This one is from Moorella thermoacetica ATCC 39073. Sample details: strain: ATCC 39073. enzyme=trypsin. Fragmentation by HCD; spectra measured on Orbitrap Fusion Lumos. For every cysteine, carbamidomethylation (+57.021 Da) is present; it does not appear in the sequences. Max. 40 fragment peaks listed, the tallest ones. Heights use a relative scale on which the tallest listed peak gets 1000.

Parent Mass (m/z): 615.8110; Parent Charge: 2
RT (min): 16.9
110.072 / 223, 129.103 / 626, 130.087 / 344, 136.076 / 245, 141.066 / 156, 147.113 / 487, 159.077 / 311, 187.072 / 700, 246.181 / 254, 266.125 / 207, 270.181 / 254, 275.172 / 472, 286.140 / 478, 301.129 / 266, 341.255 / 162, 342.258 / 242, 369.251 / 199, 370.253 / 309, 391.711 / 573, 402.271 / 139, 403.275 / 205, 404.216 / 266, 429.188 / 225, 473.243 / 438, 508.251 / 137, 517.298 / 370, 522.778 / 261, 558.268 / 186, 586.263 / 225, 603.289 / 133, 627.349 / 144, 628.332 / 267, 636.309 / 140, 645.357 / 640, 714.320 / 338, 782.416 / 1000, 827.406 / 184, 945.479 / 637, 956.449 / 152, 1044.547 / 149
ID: GEVYHQIEGAK (almost certain)
Formula: C54H83N15O18 | Precursor error: +2.8 ppm | Bond coverage: 8 of 10 | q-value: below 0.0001 | Neutral mass: 1229.607 Da | Order not shown by the fragments: G1-E2, G9-A10
Fragment ions:
110.072 / 223 "imm H", 129.103 / 626 "y1-H2O+", 130.087 / 344 "y1-NH3+", 136.076 / 245 "imm Y", 141.066 / 156 "?", 147.113 / 487 "y1+", 159.077 / 311 "a2+", 187.072 / 700 "b2+", 246.181 / 254 "?", 266.125 / 207 "int HQ", 270.181 / 254 "?", 275.172 / 472 "y3+", 286.140 / 478 "b3+", 301.129 / 266 "int YH", 341.255 / 162 "?", 342.258 / 242 "?", 369.251 / 199 "?", 370.253 / 309 "?", 391.711 / 573 "y7++", 402.271 / 139 "?", 403.275 / 205 "?", 404.216 / 266 "y4+", 429.188 / 225 "int YHQ", 473.243 / 438 "y8++", 508.251 / 137 "int HQIE", 517.298 / 370 "y5+", 522.778 / 261 "y9++", 558.268 / 186 "a5+", 586.263 / 225 "b5+", 603.289 / 133 "?", 627.349 / 144 "y6-H2O+", 628.332 / 267 "y6-NH3+", 636.309 / 140 "?", 645.357 / 640 "y6+", 714.320 / 338 "b6+", 782.416 / 1000 "y7+", 827.406 / 184 "b7+", 945.479 / 637 "y8+", 956.449 / 152 "b8+", 1044.547 / 149 "y9+"